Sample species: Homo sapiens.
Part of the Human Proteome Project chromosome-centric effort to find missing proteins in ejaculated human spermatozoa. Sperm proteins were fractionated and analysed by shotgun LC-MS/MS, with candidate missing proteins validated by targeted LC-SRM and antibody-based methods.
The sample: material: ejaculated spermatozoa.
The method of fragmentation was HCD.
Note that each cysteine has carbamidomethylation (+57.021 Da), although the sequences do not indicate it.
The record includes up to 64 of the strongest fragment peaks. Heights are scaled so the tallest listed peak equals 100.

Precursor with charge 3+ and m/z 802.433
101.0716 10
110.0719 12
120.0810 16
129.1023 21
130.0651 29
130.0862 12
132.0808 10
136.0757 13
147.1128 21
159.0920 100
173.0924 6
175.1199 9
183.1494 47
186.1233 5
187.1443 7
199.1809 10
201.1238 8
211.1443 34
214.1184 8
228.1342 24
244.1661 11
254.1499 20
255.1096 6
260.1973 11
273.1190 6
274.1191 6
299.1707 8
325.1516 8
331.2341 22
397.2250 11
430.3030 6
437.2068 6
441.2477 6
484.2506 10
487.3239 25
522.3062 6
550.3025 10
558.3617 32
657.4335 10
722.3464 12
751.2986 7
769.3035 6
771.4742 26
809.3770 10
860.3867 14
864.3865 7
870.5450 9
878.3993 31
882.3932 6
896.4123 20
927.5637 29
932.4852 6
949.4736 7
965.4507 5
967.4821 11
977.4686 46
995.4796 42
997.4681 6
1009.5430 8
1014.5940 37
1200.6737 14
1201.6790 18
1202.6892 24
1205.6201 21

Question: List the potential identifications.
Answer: IIGEHGDSSVPLWSGVNVAGVALK
ID confidence: confident, 99%
Also possible: n/a

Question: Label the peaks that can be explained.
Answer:
m/z 159.0920: immonium W
m/z 183.1494: int(PL-CO)
m/z 977.4686: b10-H2O
m/z 995.4796: b10
m/z 1014.5940: y11
m/z 211.1443: int(PL)
m/z 558.3617: y6
m/z 878.3993: b9-H2O
m/z 927.5637: y10
m/z 771.4742: y8
m/z 487.3239: y5
m/z 1202.6892: y12 M+2
m/z 228.1342: int(VAG)
m/z 331.2341: y3
m/z 1205.6201: b12
m/z 129.1023: y1-H2O
m/z 147.1128: y1
m/z 896.4123: b9
m/z 1201.6790: y12 M+1
m/z 1200.6737: y12
m/z 130.0862: y1-NH3
m/z 722.3464: b7
m/z 110.0719: immonium H
m/z 260.1973: y2
m/z 967.4821: a10
m/z 397.2250: int(PLW)
m/z 244.1661: y5++
m/z 550.3025: b5
m/z 809.3770: b8
m/z 199.1809: a2
m/z 657.4335: y7
m/z 870.5450: y9
m/z 299.1707: int(AGVA)
m/z 214.1184: int(VN)
m/z 274.1191: int(WS)
m/z 430.3030: y4
m/z 522.3062: a5
m/z 186.1233: int(VN-CO)

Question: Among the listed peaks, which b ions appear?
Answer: b5, b7, b8, b9, b10 and b12.